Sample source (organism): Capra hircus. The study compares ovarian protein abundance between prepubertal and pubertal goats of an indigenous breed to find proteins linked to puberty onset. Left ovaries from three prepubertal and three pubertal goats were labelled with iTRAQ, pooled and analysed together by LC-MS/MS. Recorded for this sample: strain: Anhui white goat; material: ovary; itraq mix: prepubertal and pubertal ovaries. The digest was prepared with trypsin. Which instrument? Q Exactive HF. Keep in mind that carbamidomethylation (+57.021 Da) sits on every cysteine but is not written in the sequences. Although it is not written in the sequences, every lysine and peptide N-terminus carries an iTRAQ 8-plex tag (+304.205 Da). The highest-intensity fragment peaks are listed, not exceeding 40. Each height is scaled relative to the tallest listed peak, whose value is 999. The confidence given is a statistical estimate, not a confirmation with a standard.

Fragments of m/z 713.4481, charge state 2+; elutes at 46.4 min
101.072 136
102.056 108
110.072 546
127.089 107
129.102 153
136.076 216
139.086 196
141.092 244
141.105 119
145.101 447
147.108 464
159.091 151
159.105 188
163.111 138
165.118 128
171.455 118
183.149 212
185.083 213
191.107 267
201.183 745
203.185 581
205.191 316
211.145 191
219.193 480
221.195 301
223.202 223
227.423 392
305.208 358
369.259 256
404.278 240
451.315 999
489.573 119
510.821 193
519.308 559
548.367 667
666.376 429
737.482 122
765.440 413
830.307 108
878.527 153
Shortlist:
- VDFVIPK (confidence 98%)
PTMs: only the fixed ones | Molecular formula: C54[13C]14H112N14[15N]2O16 | Monoisotopic mass: 1424.8853 Da | Error: -2.5 ppm | Observed mass: 1424.882 Da | Order not shown by the fragments: none
Annotation:
mz,ion
451.32,y1
548.37,y2
404.28,b1
519.31,b2
666.38,b3
765.44,b4
878.53,b5
305.21,whole tag